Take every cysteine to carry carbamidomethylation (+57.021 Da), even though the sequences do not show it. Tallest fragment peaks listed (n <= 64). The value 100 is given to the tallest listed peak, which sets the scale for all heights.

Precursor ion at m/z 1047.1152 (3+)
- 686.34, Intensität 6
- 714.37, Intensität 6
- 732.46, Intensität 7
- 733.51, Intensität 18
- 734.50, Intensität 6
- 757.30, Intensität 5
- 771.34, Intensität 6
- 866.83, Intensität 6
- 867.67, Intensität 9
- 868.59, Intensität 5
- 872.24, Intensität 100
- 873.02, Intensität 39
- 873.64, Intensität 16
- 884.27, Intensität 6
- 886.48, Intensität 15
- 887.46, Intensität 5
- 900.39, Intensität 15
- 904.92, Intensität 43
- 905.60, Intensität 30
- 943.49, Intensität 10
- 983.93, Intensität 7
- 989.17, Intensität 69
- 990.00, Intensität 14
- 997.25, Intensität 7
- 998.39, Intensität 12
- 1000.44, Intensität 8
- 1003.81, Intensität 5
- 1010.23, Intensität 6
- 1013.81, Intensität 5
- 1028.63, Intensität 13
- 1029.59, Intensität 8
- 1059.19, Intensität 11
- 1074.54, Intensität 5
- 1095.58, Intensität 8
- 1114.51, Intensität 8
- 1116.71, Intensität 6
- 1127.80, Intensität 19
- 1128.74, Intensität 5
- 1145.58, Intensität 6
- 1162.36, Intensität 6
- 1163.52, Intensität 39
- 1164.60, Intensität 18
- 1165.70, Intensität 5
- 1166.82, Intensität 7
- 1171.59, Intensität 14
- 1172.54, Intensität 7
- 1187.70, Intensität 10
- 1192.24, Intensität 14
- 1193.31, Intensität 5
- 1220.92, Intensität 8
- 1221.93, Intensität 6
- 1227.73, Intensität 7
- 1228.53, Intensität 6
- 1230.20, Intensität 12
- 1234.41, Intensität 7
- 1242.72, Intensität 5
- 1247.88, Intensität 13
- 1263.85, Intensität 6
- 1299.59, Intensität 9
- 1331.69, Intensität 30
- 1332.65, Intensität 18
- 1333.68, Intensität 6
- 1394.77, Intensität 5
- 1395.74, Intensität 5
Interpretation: MPEDAAAAEGGYPAPGGGGIAGAGGGGGN(deam)GGMYMGR [85%] or other [15%]
Modified residues: deamidation on N29
Theoretical neutral mass: 3138.3230 Da
Intensity explained: 41%
Backbone bonds with an ion: 9 of 35
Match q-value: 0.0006
Neutral mass: 3138.324 Da
Order not fixed by the main ion series: M1-A7, E9-Y12, P13-A14, P15-A21, G22-A23, G25-N29, G31-R36
Ion assignments:
- 714.37: y6
- 771.34: y7
- 1114.51: y12
- 1171.59: y13
- 1299.59: y15
- 904.92: y22^2+
- 989.17: y24^2+
- 1192.24: y28^2+
- 1227.73: y29^2+
- 686.34: b7
- 1163.52: b12
- 1331.69: b14
- 1145.58: b12-18
- 886.48: y8 or b9
- 943.49: y9 or b10
- 1127.80: y27^2+ or b28^2+
- 1164.60: b12 M+1
- 1172.54: y13 M+1
- 1332.65: b14 M+1

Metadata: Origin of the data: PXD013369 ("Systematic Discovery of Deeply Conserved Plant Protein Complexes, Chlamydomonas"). Taxonomy: Chlamydomonas reinhardtii. Sample details: run type: fraction series; strain: UTEX 2337 (cell wall-less); material: whole cells; extract: nuclear extract (CelLytic PN kit); method: size exclusion fractionation (BioSep-SEC-s4000), Orbitrap Fusion; fraction: 27. Enzyme used for proteolysis: trypsin. MS2 resolution: low (0.5 m/z tolerance).